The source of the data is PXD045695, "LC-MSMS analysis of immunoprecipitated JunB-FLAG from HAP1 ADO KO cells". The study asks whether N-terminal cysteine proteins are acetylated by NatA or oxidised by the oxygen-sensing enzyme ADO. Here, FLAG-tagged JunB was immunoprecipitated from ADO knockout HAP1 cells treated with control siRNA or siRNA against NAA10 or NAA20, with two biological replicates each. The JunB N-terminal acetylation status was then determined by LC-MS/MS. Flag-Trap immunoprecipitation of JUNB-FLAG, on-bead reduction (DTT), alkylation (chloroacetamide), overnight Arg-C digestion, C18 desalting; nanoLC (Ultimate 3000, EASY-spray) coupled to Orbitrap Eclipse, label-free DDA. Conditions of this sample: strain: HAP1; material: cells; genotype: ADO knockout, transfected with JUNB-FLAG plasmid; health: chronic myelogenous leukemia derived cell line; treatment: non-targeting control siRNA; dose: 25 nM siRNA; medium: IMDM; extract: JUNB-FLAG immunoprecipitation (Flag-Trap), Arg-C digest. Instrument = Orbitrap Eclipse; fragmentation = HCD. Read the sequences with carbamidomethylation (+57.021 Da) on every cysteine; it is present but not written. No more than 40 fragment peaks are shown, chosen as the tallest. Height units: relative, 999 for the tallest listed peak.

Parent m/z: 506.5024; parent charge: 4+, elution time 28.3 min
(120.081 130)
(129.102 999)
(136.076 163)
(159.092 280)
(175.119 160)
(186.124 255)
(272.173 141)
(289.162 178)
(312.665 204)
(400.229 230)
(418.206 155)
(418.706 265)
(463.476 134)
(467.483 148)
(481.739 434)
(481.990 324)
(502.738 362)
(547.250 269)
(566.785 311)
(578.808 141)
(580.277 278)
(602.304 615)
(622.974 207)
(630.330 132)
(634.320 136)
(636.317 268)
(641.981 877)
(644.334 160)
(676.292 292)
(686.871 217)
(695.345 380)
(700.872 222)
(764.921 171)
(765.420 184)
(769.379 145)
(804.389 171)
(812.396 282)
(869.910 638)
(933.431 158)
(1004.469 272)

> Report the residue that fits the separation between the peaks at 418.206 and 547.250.
Observed 129.044, residue mass 129.043, matched to glutamate (E).

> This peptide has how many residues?
The peptide is 17 residues long.

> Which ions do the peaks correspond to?
120.081 imm F, 129.102 a(2), 159.092 imm W, 175.119 y(1), 186.124 int. GK, 289.162 y(2), 418.206 y(3), 467.483 y(15)++++, 481.739 y(16)++++, 481.990 y(16)++++ isotope, 502.738 y(8)++, 547.250 y(4), 566.785 y(9)++, 580.277 y(14)+++, 602.304 y(10)++, 622.974 y(15)+++, 634.320 b(6), 641.981 y(16)+++, 676.292 y(5), 695.345 y(11)++, 804.389 y(6), 812.396 y(13)++, 869.910 y(14)++, 933.431 y(7), 1004.469 y(8)

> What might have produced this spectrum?
VGKDSFWAKAEKEEENR - 99%